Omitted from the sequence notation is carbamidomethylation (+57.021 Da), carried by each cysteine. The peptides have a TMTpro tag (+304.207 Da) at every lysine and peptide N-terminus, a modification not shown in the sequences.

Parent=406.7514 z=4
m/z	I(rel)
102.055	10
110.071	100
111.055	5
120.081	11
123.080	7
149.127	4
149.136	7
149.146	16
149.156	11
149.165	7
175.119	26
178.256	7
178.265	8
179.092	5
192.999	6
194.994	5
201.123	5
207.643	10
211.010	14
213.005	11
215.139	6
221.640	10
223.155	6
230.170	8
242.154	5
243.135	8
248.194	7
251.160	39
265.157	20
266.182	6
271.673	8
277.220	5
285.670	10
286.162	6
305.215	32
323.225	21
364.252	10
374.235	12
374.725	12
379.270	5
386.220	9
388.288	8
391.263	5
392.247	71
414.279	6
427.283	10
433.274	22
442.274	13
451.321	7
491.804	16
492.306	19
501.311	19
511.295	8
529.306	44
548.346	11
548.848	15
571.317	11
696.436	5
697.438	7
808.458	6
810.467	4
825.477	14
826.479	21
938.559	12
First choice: SHIEVFKR
Posterior probability: 0.98
Elemental formula: C62[13C]14H124N16[15N]4O18
Bonds covered: 5 of 7
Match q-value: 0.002
Protein match: Alpha-N-acetylgalactosaminidase (Naga, Q9QWR8)
Organism: Mus musculus
Marked peaks: 110.071 is H immonium, 392.247 is b1, 529.306 is b2, 305.215 is intact tag, 175.119 is y1, 265.157 is b2^2, 501.311 is a2, 492.306 is y5^2+i, 491.804 is y5^2, 548.848 is y6^2+i, 548.346 is y6^2, 120.081 is F immonium, 102.055 is E immonium, 364.252 is a1, 427.283 is y4^2, 386.220 is b4^2, 511.295 is b2-18, 243.135 is IE internal, 215.139 is IE-28 internal

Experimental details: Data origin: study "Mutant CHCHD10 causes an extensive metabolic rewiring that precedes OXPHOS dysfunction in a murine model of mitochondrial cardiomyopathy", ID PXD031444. The sample under study is from Mus musculus. Sample details: material: heart. The protease here was trypsin. The fragmentation method was HCD, and the measurements were made on Orbitrap Fusion Lumos.